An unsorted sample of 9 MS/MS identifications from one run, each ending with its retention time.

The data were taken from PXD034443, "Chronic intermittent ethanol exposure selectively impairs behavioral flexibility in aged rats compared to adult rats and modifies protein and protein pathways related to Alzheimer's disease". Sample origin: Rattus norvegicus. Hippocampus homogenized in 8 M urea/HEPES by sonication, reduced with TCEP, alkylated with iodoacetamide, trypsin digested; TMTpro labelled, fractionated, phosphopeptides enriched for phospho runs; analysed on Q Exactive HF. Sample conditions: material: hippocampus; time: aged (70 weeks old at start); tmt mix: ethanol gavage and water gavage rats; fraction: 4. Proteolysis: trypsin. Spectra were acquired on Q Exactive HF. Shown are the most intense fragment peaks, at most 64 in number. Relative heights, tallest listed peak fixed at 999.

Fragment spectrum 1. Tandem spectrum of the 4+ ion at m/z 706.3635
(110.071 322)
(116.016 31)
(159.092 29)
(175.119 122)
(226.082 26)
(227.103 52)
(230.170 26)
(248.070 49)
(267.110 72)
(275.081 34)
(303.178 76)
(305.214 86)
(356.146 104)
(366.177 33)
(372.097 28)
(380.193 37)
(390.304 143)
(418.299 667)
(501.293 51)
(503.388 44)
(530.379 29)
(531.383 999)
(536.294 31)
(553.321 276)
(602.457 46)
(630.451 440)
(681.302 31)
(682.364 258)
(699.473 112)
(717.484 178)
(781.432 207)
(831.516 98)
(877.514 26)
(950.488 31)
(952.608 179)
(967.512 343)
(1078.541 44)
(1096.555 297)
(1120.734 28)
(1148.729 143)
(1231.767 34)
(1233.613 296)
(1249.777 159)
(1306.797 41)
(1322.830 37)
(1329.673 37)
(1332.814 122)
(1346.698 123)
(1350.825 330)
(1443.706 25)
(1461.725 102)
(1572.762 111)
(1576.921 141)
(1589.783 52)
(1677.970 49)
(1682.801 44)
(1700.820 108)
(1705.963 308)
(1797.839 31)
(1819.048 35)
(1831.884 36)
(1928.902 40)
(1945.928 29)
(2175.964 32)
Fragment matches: 175.119 (y1 +R), 303.178 (y2 +Q), 553.321 (y4 +HL), 682.364 (y5 +E), 781.432 (y6 +V), 967.512 (y7 +W), 1096.555 (y8 +E), 1233.613 (y9 +H), 1346.698 (y10 +L), 1461.725 (y11 +D), 1589.783 (y12 +Q), 1831.884 (y14 +NQ), 1945.928 (y15 +N), 418.299 (b1 +(tmtpro)-I), 531.383 (b2 +L), 630.451 (b3 +V), 717.484 (b4 +S), 877.514 (b5 +C(cam)), 536.294 (y4-NH3), 950.488 (y7-NH3), 1078.541 (y8-H2O), 1329.673 (y10-NH3), 1443.706 (y11-H2O), 1572.762 (y12-NH3), 1700.820 (y13-NH3), 1928.902 (y15-NH3), 2175.964 (y17-NH3), 699.473 (b4-H2O), 390.304 (a1), 503.388 (a2), 602.457 (a3), 248.070 (int(SC(cam))), 267.110 (int(HE)), 275.081 (int(C(cam)N)), 366.177 (int(DLH)), 380.193 (int(LHE)), 110.071 (immonium H), 159.092 (immonium W), 305.214 (tag ion)
Proposed peptide: (tmtpro)-ILVSC(cam)NNQQDLHEWVEHLQR, 99%
RT (min): 71.3

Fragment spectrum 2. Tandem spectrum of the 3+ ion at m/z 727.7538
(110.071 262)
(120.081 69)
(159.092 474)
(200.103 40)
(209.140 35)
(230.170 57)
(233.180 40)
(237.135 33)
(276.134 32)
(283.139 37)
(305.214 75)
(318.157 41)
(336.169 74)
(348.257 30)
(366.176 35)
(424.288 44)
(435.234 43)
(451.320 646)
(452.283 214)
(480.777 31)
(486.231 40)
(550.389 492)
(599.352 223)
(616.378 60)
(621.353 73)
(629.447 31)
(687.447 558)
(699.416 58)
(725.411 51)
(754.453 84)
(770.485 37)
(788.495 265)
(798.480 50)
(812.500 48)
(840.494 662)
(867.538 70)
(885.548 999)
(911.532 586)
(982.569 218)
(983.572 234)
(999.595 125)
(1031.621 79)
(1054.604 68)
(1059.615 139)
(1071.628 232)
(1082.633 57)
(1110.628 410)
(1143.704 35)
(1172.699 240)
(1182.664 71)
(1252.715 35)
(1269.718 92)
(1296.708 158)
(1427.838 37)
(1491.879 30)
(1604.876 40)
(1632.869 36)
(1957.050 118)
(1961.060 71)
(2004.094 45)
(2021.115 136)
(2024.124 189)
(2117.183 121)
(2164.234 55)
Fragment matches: 451.320 (y1 +K(tmtpro)), 550.389 (y2 +V), 687.447 (y3 +H), 788.495 (y4 +T), 885.548 (y5 +P), 1071.628 (y6 +W), 452.283 (b1 +(tmtpro)-F), 599.352 (b2 +F), 840.494 (b4 +QL), 911.532 (b5 +A), 982.569 (b6 +A), 1110.628 (b7 +Q), 1296.708 (b8 +W), 770.485 (y4-H2O), 867.538 (y5-H2O), 1054.604 (y6-NH3), 1182.664 (y7-NH3), 1252.715 (y8-H2O), 424.288 (a1), 699.416 (a3), 812.500 (a4), 1082.633 (a7), 200.103 (int(AQ)), 209.140 (int(HV-CO)), 237.135 (int(HV)), 276.134 (int(FQ)), 318.157 (int(PTH-H2O)), 336.169 (int(PTH)), 435.234 (int(PTHV)), 110.071 (immonium H), 120.081 (immonium F), 159.092 (immonium W), 305.214 (tag ion), 983.572 (b6 13C)
Proposed peptide: (tmtpro)-FFQLAAQWPTHVK(tmtpro), 99%
RT (min): 83.8

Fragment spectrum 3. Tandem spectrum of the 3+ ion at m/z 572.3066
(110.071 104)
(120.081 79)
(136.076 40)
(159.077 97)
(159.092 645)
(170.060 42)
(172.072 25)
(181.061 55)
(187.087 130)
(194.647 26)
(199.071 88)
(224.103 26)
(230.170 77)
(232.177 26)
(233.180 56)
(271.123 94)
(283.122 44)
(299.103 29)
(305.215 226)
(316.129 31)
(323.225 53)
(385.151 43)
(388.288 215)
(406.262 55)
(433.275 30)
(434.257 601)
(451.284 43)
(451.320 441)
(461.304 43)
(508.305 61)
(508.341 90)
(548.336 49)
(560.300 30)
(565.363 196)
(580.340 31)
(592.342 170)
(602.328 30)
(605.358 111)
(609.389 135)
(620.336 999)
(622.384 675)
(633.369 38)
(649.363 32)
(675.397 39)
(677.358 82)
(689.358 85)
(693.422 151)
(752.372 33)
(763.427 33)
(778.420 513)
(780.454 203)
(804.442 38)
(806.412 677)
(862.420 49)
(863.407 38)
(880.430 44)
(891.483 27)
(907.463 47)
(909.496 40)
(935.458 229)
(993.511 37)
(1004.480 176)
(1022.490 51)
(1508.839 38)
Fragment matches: 451.320 (y1 +K(tmtpro)), 565.363 (y2 +N), 622.384 (y3 +G), 693.422 (y4 +A), 780.454 (y5 +S), 909.496 (y6 +E), 434.257 (b1 +(tmtpro)-E), 620.336 (b2 +W), 806.412 (b3 +W), 935.458 (b4 +E), 1022.490 (b5 +S), 548.336 (y2-NH3), 605.358 (y3-NH3), 763.427 (y5-NH3), 891.483 (y6-H2O), 602.328 (b2-H2O), 1004.480 (b5-H2O), 406.262 (a1), 592.342 (a2), 778.420 (a3), 907.463 (a4), 159.077 (int(SA)), 172.072 (int(GN)), 316.129 (int(WE)), 159.092 (immonium W), 305.215 (tag ion)
Proposed peptide: (tmtpro)-EWWESAGNK(tmtpro), 99%
RT (min): 64.5

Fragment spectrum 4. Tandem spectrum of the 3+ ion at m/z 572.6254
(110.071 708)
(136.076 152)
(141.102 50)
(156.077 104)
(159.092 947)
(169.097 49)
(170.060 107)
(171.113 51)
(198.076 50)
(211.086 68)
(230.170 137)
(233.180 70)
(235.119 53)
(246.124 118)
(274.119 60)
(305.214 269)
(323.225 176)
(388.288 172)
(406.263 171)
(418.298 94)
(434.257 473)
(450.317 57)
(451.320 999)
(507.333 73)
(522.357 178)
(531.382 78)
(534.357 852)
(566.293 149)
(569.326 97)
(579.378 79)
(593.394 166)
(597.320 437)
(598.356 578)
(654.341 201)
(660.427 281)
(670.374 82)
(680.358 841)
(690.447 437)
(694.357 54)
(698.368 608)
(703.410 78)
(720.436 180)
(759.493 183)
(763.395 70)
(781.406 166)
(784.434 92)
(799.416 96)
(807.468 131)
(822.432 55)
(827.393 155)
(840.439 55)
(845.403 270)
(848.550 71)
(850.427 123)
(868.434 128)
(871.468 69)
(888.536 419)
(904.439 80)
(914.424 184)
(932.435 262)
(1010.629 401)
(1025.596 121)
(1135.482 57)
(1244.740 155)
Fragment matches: 451.320 (y1 +K(tmtpro)), 598.356 (y2 +M(ox)), 784.434 (y3 +W), 871.468 (y4 +S), 434.257 (b1 +(tmtpro)-E), 597.320 (b2 +Y), 698.368 (b3 +T), 845.403 (b4 +M(ox)), 932.435 (b5 +S), 534.357 (y2-CH4SO), 720.436 (y3-CH4SO), 807.468 (y4-CH4SO), 680.358 (b3-H2O), 781.406 (b4-CH4SO), 827.393 (b4-H2O), 868.434 (b5-CH4SO), 914.424 (b5-H2O), 406.263 (a1), 569.326 (a2), 670.374 (a3), 904.439 (a5), 246.124 (int(SW-CO)), 274.119 (int(SW)), 136.076 (immonium Y), 159.092 (immonium W), 305.214 (tag ion)
Proposed peptide: (tmtpro)-EYTM(ox)SWM(ox)K(tmtpro), 99%
Probably co-isolated: (tmtpro)-LLEVEHPAAK(tmtpro), 3+, precursor 572.35. Ions: 522.357 (y2), 531.382 (b2), 593.394 (y3), 660.427 (b3), 690.447 (y4), 759.493 (b4), 888.536 (b5), 1025.596 (b6)
RT (min): 51.3

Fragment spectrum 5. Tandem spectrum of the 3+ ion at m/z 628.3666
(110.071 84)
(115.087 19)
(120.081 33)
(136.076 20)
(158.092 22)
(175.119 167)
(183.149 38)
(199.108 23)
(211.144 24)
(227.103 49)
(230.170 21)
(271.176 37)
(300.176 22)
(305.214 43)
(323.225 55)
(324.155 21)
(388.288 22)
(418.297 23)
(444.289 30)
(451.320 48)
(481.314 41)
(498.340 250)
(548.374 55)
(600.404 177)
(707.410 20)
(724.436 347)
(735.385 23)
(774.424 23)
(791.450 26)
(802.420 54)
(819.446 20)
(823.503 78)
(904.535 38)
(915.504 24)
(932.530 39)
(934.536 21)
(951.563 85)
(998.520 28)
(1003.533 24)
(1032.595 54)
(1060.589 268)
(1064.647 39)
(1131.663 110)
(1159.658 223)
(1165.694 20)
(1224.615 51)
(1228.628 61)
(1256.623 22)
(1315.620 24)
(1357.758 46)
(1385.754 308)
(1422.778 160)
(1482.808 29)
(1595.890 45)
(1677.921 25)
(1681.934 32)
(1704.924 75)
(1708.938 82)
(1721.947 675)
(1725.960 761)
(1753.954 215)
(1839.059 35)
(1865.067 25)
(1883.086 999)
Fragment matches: 175.119 (y1 +R), 498.340 (y4 +PIL), 724.436 (y6 +PE), 823.503 (y7 +V), 951.563 (y8 +Q), 1064.647 (y9 +I), 1165.694 (y10 +T), 1422.778 (y12 +PC(cam)), 819.446 (b4), 932.530 (b5 +I), 1060.589 (b6 +Q), 1159.658 (b7 +V), 1385.754 (b9 +PE), 1482.808 (b10 +P), 1595.890 (b11 +I), 158.092 (y1-NH3), 271.176 (y2-NH3), 481.314 (y4-NH3), 707.410 (y6-NH3), 934.536 (y8-NH3), 802.420 (b4-NH3), 915.504 (b5-NH3), 791.450 (a4), 904.535 (a5), 1032.595 (a6), 1131.663 (a7), 1357.758 (a9), 1883.086 (prec), 324.155 (int(PEP)), 305.214 (tag ion)
Proposed peptide: (tmtpro)-RPC(cam)TIQVPEPILR, 99%
RT (min): 59.0

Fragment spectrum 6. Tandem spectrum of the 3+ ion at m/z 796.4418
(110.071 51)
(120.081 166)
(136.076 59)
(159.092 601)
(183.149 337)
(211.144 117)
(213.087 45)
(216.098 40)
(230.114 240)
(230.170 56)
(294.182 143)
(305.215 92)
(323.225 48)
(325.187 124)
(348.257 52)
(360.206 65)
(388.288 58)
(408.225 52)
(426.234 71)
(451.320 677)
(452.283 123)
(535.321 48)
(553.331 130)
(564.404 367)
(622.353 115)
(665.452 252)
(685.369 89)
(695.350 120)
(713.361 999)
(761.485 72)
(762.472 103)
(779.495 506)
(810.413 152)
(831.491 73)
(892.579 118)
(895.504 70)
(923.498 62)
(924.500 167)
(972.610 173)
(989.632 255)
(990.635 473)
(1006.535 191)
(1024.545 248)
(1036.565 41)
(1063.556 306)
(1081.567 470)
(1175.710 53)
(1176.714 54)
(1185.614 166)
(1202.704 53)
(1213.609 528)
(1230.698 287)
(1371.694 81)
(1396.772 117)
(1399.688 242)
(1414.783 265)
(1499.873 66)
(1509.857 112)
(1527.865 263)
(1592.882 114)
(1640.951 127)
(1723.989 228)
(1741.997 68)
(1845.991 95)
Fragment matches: 451.320 (y1 +K(tmtpro)), 564.404 (y2 +L), 665.452 (y3 +T), 779.495 (y4 +N), 892.579 (y5 +I), 989.632 (y6 +P), 1175.710 (y7 +W), 452.283 (b1 +(tmtpro)-F), 553.331 (b2 +T), 713.361 (b3 +C(cam)), 810.413 (b4 +P), 923.498 (b5 +L), 1024.545 (b6 +T), 1081.567 (b7 +G), 761.485 (y4-H2O), 762.472 (y4-NH3), 972.610 (y6-NH3), 535.321 (b2-H2O), 695.350 (b3-H2O), 1006.535 (b6-H2O), 1063.556 (b7-H2O), 685.369 (a3), 895.504 (a5), 183.149 (int(PL-CO)), 211.144 (int(PL)), 216.098 (int(NT)), 325.187 (int(PIN)), 426.234 (int(PINT)), 120.081 (immonium F), 159.092 (immonium W), 305.215 (tag ion), 1176.714 (y7 13C)
Proposed peptide: (tmtpro)-FTC(cam)PLTGMWPINTLK(tmtpro), 99%
RT (min): 98.8

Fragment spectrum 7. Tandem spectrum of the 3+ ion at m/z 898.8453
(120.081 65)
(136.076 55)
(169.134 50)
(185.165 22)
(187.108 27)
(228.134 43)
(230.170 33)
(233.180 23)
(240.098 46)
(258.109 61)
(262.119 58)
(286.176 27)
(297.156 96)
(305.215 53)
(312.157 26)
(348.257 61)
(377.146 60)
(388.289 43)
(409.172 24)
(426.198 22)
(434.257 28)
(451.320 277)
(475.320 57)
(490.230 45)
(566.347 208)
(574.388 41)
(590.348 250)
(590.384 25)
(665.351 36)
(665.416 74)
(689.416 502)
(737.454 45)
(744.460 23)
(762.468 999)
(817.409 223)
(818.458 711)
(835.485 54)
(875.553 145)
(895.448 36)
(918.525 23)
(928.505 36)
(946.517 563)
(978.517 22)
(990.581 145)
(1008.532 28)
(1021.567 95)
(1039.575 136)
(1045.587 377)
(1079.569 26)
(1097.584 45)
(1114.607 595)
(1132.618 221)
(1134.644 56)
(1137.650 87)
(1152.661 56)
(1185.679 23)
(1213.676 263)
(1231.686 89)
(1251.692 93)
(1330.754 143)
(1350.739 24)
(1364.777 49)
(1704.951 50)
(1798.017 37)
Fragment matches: 451.320 (y1 +K(tmtpro)), 566.347 (y2 +D), 665.416 (y3 +V), 762.468 (y4 +P), 875.553 (y5 +L), 990.581 (y6 +D), 1137.650 (y7 +F), 1251.692 (y8 +N), 1364.777 (y9 +I), 475.320 (b2 +(tmtpro)-GI), 590.348 (b3 +D), 689.416 (b4 +V), 818.458 (b5 +E), 946.517 (b6 +Q), 1045.587 (b7 +V), 1132.618 (b8 +S), 1231.686 (b9 +V), 1330.754 (b10 +V), 1704.951 (b13 +INF), 744.460 (y4-H2O), 928.505 (b6-H2O), 1114.607 (b8-H2O), 1213.676 (b9-H2O), 918.525 (a6), 187.108 (int(VS)), 228.134 (int(QV)), 240.098 (int(EQ-H2O)), 258.109 (int(EQ)), 262.119 (int(NF)), 286.176 (int(VSV)), 312.157 (int(PVD)), 377.146 (int(NFD)), 490.230 (int(INFD)), 120.081 (immonium F), 305.215 (tag ion)
Proposed peptide: (tmtpro)-GIDVEQVSVVINFDLPVDK(tmtpro), 99%
RT (min): 101.3

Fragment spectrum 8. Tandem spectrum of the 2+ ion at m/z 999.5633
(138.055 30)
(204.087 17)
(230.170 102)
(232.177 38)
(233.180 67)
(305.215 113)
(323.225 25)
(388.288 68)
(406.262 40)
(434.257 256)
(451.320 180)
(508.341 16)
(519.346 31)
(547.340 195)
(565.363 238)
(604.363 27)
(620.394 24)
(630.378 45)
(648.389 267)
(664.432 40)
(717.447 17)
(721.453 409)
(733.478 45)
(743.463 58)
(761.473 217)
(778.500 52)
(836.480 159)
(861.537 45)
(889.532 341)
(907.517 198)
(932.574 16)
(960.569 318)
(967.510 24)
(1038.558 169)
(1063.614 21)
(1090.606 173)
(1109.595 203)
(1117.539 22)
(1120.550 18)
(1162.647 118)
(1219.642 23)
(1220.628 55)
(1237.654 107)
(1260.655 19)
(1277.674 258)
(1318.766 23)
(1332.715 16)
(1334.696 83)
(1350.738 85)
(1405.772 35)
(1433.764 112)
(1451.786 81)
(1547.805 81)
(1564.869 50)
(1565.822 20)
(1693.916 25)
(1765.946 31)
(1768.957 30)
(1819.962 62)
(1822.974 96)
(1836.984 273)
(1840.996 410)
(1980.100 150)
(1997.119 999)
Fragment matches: 451.320 (y1 +K(tmtpro)), 565.363 (y2 +N), 664.432 (y3 +V), 721.453 (y4 +G), 836.480 (y5 +D), 907.517 (y6 +A), 1038.558 (y7 +M), 1109.595 (y8 +A), 1237.654 (y9 +Q), 1350.738 (y10 +L), 1451.786 (y11 +T), 1564.869 (y12 +L), 434.257 (b1 +(tmtpro)-E), 547.340 (b2 +L), 648.389 (b3 +T), 761.473 (b4 +L), 889.532 (b5 +Q), 960.569 (b6 +A), 1162.647 (b8 +MA), 1277.674 (b9 +D), 1334.696 (b10 +G), 1433.764 (b11 +V), 1547.805 (b12 +N), 1219.642 (y9-H2O), 1220.628 (y9-NH3), 630.378 (b3-H2O), 743.463 (b4-H2O), 1260.655 (b9-NH3), 406.262 (a1), 519.346 (a2), 620.394 (a3), 733.478 (a4), 861.537 (a5), 932.574 (a6), 1405.772 (a11), 305.215 (tag ion)
Proposed peptide: (tmtpro)-ELTLQAMADGVNK(tmtpro), 99%
RT (min): 76.4

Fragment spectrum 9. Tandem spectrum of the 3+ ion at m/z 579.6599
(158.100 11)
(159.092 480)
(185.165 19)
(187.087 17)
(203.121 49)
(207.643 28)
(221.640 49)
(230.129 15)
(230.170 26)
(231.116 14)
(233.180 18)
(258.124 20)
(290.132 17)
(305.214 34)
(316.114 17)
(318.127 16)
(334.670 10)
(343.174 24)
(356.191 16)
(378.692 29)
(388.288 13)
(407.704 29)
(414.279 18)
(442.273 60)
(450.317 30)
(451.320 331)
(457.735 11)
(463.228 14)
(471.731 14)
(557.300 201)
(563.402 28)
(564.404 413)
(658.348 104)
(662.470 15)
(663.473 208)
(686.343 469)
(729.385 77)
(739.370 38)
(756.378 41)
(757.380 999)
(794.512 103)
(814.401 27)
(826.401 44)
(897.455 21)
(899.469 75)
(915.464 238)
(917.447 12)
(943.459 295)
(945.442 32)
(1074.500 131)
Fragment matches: 451.320 (y1 +K(tmtpro)), 564.404 (y2 +L), 663.473 (y3 +V), 794.512 (y4 +M), 442.273 (b1 +(tmtpro)-H), 221.640 (b1(2+)), 557.300 (b2 +D), 686.343 (b3 +E), 757.380 (b4 +A), 943.459 (b5 +W), 1074.500 (b6 +M), 334.670 (b3-H2O(2+)), 739.370 (b4-H2O), 463.228 (b5-H2O(2+)), 414.279 (a1), 658.348 (a3), 729.385 (a4), 915.464 (a5), 203.121 (int(MV-CO)), 230.129 (int(AW-CO)), 231.116 (int(MV)), 258.124 (int(AW)), 290.132 (int(WM-CO)), 316.114 (int(DEA)), 318.127 (int(WM)), 159.092 (immonium W), 305.214 (tag ion)
Proposed peptide: (tmtpro)-HDEAWMVLK(tmtpro), 99%
RT (min): 63.1